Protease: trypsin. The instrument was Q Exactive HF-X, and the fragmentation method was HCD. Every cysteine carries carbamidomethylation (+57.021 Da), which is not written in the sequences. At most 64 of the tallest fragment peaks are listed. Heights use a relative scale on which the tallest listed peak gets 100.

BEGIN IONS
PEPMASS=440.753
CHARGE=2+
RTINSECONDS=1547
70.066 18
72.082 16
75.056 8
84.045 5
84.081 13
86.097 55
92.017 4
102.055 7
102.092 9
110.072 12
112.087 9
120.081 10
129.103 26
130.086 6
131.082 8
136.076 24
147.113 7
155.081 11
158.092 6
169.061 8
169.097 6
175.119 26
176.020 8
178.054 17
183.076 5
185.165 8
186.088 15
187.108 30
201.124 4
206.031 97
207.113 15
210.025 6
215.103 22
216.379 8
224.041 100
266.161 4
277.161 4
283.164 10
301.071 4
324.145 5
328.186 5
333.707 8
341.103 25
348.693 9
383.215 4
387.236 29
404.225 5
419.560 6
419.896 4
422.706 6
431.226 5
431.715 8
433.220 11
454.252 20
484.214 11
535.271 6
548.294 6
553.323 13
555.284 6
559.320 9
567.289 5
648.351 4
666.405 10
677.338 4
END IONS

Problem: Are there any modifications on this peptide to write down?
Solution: No reportable modification.

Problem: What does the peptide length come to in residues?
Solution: 8 residues.

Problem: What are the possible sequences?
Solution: DVLVAHAR (99%)

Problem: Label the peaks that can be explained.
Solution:
175.119 y1 +R
383.215 y3 +HA
454.252 y4 +A
553.323 y5 +V
277.161 y5^2
666.405 y6 +L
333.707 y6^2
215.103 b2 +DV
328.186 b3 +L
158.092 y1-NH3
187.108 a2
72.082 immonium V
86.097 immonium L/I
110.072 immonium H
112.087 immonium R-NH3